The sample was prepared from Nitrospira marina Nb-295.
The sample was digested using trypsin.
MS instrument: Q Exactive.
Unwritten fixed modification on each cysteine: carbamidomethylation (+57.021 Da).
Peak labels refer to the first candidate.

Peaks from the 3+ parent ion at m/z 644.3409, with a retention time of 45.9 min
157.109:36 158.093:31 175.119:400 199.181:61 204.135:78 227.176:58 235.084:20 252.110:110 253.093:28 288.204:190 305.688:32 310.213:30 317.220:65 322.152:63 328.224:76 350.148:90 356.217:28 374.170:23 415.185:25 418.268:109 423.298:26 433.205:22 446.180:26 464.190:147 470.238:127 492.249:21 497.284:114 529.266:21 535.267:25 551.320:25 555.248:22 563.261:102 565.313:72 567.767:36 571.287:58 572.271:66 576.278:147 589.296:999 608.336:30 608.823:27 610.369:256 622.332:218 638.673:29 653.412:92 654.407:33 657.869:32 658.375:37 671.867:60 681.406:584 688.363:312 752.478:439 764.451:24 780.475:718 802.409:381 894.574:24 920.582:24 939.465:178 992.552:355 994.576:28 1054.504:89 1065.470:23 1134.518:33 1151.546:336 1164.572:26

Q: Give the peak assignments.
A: y1 +R = 175.119, y5 = 589.296, y6 +V = 688.363, y7 +N = 802.409, y8 +H = 939.465, y8++ = 470.238, y9 +D = 1054.504, y10 +P = 1151.546, y10++ = 576.278, b5 = 497.284, b6 +L = 610.369, b6++ = 305.688, b7 +A = 681.406, b8 +V = 780.475, b10 +PD = 992.552, b11++ +H = 565.313, b12++ +N = 622.332, b13++ +V = 671.867, y1-H2O = 157.109, y1-NH3 = 158.093, y3-NH3 = 374.170, y5-H2O = 571.287, y5-NH3 = 572.271, y10-NH3 = 1134.518, y10-NH3++ = 567.767, a7 = 653.412, a8 = 752.478, p-NH3+++ = 638.673, HN internal = 252.110, DH internal = 253.093, PDH internal = 350.148, PTTD internal = 415.185, PDHN internal = 464.190, PDHNV internal = 563.261

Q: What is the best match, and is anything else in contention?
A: RPAATLAVPDHNVPTTDR
How sure: very high

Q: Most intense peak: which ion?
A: The signal at m/z 589.296 is annotated y5: the last 5 residues (PTTDR), charge 1+.

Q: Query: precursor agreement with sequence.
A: That is an error of -0.6 ppm, since the calculated m/z is 644.3413.